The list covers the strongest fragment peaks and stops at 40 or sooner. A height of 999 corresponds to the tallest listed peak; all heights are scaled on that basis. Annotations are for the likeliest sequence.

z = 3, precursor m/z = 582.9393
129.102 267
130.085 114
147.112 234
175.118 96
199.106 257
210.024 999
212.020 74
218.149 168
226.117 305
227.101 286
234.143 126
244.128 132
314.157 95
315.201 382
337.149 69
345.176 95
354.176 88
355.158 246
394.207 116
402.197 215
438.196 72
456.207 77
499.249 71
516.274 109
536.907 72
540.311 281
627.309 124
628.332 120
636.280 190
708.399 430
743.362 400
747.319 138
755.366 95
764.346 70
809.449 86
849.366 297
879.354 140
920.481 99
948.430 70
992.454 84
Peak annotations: {"147.112": "y1 +K", "234.143": "y2 +S", "636.280": "y6", "764.346": "y7 +Q", "992.454": "y9 +LD", "244.128": "b2 +KD", "402.197": "b4 +SA", "499.249": "b5 +P", "627.309": "b6 +Q", "314.157": "b6²⁺", "755.366": "b7 +Q", "129.102": "y1-H2O", "130.085": "y1-NH3", "345.176": "y3-H2O", "747.319": "y7-NH3", "226.117": "b2-H2O", "227.101": "b2-NH3", "354.176": "internal-PQQ"}
Sequence: KDSAPQQLDQGSEESK
Confidence: 0.99
Formula: C70H115N21O31
Calculated monoisotopic mass: 1745.8068 Da
Mass error: -6.1 ppm
Share of listed intensity explained: 37%
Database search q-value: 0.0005
Species: Nitrospira moscoviensis
Observed mass: 1745.796 Da
Order taken from the database: K1-D2, S3-A4, L8-D9, G11-E14

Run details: Taxonomy: Nitrospira moscoviensis. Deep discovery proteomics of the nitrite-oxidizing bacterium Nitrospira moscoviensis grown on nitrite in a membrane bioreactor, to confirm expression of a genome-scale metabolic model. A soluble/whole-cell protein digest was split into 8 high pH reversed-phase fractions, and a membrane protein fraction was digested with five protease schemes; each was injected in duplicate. The sample: run type: fraction series; strain: M-1; genome: NZ_CP011801.1; material: cells; medium: NOB mineral salts medium with nitrite; setting: membrane bioreactor, steady state; extract: soluble protein fraction, high pH reversed-phase fractionated; fraction: high pH fraction 1. Proteolytic enzyme: trypsin. Instrument | Q Exactive.